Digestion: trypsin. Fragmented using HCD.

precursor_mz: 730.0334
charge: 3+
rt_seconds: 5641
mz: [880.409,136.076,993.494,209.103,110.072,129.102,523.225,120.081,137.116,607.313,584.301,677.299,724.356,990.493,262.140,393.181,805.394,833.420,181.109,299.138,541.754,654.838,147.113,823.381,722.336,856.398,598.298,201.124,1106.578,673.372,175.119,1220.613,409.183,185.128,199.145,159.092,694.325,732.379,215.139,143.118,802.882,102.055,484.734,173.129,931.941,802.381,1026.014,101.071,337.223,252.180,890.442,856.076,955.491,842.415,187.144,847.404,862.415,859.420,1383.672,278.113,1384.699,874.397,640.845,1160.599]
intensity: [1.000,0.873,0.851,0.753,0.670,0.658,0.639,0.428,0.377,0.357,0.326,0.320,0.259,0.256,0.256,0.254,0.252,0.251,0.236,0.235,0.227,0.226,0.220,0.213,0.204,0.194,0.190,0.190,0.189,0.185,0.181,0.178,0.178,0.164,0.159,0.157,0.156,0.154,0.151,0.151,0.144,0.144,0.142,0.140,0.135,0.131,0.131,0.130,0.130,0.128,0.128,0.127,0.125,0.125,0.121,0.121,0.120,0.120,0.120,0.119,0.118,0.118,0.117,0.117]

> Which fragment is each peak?
102.06 imm E
110.07 imm H
129.10 y1-H2O
136.08 imm Y
147.11 y1
181.11 a2
187.14 internal-TI-CO
209.10 b2
215.14 internal-TI
262.14 y2
278.11 internal-YN
393.18 y3
409.18 b4
484.73 b9++
523.23 b5
541.75 b10++
598.30 b11++
607.31 y5
654.84 b12++
677.30 b7
722.34 y6
724.36 prec-NH3+++
805.39 b8
823.38 y7
833.42 y15++
880.41 y8
890.44 y16++
990.49 y18++
993.49 y9
1026.01 y19++
1106.58 y10
1220.61 y11
1383.67 y12

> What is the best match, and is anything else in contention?
#1 HAAENPGKYNILGTN[Deamidated]TIMDK (almost certain)